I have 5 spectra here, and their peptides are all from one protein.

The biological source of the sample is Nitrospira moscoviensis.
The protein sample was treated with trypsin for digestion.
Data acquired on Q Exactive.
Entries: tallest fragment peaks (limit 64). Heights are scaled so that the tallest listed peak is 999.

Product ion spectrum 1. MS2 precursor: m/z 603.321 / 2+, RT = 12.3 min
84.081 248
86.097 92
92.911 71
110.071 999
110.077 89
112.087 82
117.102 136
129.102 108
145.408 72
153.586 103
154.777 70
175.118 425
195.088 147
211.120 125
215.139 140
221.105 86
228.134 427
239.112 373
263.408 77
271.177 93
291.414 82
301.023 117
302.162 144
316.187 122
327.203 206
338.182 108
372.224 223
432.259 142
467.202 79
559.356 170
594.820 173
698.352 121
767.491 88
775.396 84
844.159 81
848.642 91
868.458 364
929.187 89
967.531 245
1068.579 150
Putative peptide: HTVGLHEASVR
Assignment confidence: 0.99
Explained peaks: y1 = 175.118, y4 = 432.259, y6 = 698.352, y8 = 868.458, y9 = 967.531, y10 = 1068.579, b2 = 239.112, b3 = 338.182, b2-H2O = 221.105, a2 = 211.120, prec-NH3²⁺ = 594.820, Imm-L/I = 86.097, Imm-H = 110.071, Imm-R-NH3 = 112.087

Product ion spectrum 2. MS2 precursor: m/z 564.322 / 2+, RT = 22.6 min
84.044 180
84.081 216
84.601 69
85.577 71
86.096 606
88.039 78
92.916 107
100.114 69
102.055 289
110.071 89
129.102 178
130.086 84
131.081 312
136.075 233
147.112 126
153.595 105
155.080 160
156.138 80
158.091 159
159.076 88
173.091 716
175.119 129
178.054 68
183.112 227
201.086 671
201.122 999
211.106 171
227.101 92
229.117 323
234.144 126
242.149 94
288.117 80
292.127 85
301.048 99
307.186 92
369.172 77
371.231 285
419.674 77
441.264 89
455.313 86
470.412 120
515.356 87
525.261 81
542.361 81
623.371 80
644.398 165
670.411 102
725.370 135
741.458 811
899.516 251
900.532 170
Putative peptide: EVGTPEVLRK
Assignment confidence: 0.99
Explained peaks: y1 = 147.112, y4 = 515.356, y5 = 644.398, y6 = 741.458, y6²⁺ = 371.231, y8 = 899.516, b2 = 229.117, y1-H2O = 129.102, y1-NH3 = 130.086, y8-H2O²⁺ = 441.264, b2-H2O = 211.106, b4-H2O = 369.172, a1 = 102.055, a2 = 201.122, int GT-CO = 131.081, int GT = 159.076, int PE = 227.101, Imm-E-H2O = 84.044, Imm-K-NH3 = 84.081, Imm-L/I = 86.096

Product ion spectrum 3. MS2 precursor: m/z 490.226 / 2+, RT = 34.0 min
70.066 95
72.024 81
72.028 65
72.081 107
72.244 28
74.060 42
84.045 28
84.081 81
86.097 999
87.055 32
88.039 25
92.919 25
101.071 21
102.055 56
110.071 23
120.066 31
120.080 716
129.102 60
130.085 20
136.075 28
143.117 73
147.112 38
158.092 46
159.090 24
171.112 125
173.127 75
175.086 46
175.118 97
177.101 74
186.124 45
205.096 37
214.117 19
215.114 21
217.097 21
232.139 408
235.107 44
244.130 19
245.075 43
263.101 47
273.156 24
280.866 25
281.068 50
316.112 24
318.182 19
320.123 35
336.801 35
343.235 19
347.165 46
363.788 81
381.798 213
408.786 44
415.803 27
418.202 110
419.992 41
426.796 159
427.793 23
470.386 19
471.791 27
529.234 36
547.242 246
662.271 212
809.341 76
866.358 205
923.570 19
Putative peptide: LGFDEADGR
Assignment confidence: 0.99
Explained peaks: y1 = 175.118, y2 = 232.139, y3 = 347.165, y4 = 418.202, y5 = 547.242, y6 = 662.271, y7 = 809.341, y8 = 866.358, b2 = 171.112, b3 = 318.182, y1-NH3 = 158.092, y2-NH3 = 215.114, y5-H2O = 529.234, a2 = 143.117, int GF-CO = 177.101, int GF = 205.096, int FD-CO = 235.107, int DE = 245.075, int FD = 263.101, int DEA = 316.112, int GFD = 320.123, Imm-E-H2O = 84.045, Imm-L/I = 86.097, Imm-D = 88.039, Imm-E = 102.055, Imm-F = 120.080

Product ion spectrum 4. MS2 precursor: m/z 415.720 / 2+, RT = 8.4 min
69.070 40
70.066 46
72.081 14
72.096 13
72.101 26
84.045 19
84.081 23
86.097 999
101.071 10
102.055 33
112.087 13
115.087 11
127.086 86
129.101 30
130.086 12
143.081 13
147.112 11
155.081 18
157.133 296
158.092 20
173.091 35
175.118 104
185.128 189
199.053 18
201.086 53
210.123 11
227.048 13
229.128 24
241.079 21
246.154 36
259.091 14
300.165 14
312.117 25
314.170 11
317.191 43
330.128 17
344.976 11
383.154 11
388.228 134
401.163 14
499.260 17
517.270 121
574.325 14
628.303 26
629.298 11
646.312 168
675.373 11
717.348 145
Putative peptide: IAEEAAAR
Assignment confidence: 0.99
Explained peaks: y1 = 175.118, y2 = 246.154, y3 = 317.191, y4 = 388.228, y5 = 517.270, y6 = 646.312, y7 = 717.348, b2 = 185.128, b3 = 314.170, y1-NH3 = 158.092, y2-NH3 = 229.128, y3-NH3 = 300.165, y5-H2O = 499.260, y6-H2O = 628.303, a2 = 157.133, int AA-CO = 115.087, int AA = 143.081, int AE-CO = 173.091, int AE = 201.086, int EE-H2O = 241.079, int EE = 259.091, int AEE-H2O = 312.117, int AEE = 330.128, int AEEA = 401.163, Imm-E-H2O = 84.045, Imm-L/I = 86.097, Imm-E = 102.055, Imm-R-NH3 = 112.087

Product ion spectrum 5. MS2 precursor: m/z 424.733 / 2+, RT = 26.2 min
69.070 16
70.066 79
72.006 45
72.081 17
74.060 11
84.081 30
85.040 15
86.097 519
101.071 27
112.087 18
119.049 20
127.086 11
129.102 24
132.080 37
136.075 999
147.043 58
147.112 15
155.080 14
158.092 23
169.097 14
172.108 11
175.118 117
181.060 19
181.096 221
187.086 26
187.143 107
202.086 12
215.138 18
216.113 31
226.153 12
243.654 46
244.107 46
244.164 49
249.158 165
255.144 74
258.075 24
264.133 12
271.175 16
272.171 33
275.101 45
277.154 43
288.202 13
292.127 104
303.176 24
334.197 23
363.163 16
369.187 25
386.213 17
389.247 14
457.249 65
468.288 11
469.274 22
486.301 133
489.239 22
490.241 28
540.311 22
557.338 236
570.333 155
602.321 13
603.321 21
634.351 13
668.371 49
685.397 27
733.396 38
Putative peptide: YQAPTIR
Assignment confidence: 0.99
Explained peaks: y1 = 175.118, y2 = 288.202, y3 = 389.247, y4 = 486.301, y4²⁺ = 243.654, y5 = 557.338, y6 = 685.397, b2 = 292.127, b3 = 363.163, y1-NH3 = 158.092, y2-NH3 = 271.175, y4-H2O = 468.288, y4-NH3 = 469.274, y5-NH3 = 540.311, y6-NH3 = 668.371, y6-H2O²⁺ = 334.197, b2-NH3 = 275.101, a2 = 264.133, int AP = 169.097, int TI-CO = 187.143, int TI = 215.138, Imm-P = 70.066, Imm-T = 74.060, Imm-L/I = 86.097, Imm-Q = 101.071, Imm-R-NH3 = 112.087, Imm-Y = 136.075
Likely co-fragmented peptide: IYLANPR/2 at m/z 423.74, with y2 = 272.171, b2 = 277.154, y3 = 386.213, y4 = 457.249, y5 = 570.333, y6 = 733.396

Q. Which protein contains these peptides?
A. Bifunctional uridylyltransferase/uridylyl-removing enzyme (glnD, A0A0K2GAR8).

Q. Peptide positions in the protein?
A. YQAPTIR (230-236), HTVGLHEASVR (310-320), IAEEAAAR (518-525), LGFDEADGR (526-534), EVGTPEVLRK (567-576).

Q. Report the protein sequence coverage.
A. 45 of 891 amino acid residues (5%).